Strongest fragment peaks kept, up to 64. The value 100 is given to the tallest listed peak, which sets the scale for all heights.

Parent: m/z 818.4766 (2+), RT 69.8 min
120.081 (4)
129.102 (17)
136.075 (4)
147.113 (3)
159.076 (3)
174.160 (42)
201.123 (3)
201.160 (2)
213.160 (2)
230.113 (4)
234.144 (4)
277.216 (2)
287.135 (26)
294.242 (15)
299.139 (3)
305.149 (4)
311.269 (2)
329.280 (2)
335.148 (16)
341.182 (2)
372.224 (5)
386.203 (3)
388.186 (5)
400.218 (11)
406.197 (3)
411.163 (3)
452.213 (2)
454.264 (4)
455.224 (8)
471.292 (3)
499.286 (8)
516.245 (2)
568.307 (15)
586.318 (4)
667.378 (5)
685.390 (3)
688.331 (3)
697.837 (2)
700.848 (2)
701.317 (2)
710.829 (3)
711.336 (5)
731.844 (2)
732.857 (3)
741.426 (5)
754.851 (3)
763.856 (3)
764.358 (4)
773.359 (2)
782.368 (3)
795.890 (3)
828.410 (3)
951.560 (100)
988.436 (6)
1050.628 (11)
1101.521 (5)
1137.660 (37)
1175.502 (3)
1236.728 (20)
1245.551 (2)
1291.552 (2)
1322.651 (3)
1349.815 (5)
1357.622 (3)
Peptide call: TGQIVSVPIGPELLGR
Assignment confidence: fairly high, 90%
Competing matches: none
Modified residues: none; Precursor error: +1.9 ppm; Protein match: ATP synthase subunit alpha (ATP1, A0A1D8PDC4)
Peak labels:
m/z 951.560: y9
m/z 1137.660: y11
m/z 287.135: b3
m/z 1236.728: y12
m/z 568.307: b6-H2O
m/z 1050.628: y10
m/z 400.218: b4
m/z 499.286: b5
m/z 741.426: y7
m/z 1349.815: y13
m/z 372.224: a4
m/z 667.378: b7-H2O
m/z 586.318: b6
m/z 685.390: b7
m/z 471.292: a5
m/z 159.076: b2
m/z 213.160: int. IV

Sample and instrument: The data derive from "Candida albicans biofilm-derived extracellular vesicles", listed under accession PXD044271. Origin (species): Candida albicans. Experimental condition: strain: SC5314; material: biofilm-derived extracellular vesicles; medium: RPMI 1640 with HEPES; time: 48 h biofilm growth. Digestion: trypsin. Acquired on Q Exactive HF.